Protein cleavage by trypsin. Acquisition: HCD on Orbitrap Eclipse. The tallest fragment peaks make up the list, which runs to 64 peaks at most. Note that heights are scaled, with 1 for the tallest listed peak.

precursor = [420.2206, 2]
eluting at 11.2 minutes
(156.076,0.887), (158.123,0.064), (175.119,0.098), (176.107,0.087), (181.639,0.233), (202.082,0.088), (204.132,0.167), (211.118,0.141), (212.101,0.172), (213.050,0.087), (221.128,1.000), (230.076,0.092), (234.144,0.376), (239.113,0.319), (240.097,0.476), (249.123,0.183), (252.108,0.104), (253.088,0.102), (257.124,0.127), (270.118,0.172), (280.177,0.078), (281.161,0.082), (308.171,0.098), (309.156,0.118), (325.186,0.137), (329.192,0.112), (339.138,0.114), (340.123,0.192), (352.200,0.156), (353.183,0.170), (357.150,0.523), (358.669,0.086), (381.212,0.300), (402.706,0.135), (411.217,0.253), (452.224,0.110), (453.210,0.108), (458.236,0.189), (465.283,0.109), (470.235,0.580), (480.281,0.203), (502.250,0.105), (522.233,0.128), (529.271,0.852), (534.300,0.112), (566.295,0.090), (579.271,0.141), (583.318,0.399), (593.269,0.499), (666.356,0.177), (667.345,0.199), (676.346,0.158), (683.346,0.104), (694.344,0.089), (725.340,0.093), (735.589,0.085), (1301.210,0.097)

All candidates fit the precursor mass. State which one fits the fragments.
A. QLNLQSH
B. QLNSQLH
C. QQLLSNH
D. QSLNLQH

Answer: C, QQLLSNH.

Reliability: very strong, 99%
Ion assignments:
y(1)	156.076
internal SN	202.082
b(2)-H2O	239.113
b(2)-NH3	240.097
y(2)-H2O	252.108
b(2)	257.124
y(2)	270.118
y(3)-H2O	339.138
y(3)-NH3	340.123
b(3)-H2O	352.200
b(3)-NH3	353.183
y(3)	357.150
precursor-H2O++	411.217
y(4)-H2O	452.224
y(4)-NH3	453.210
b(4)-H2O	465.283
y(4)	470.235
y(5)-NH3	566.295
y(5)	583.318
b(6)-H2O	666.356
b(6)-NH3	667.345
y(6)-NH3	694.344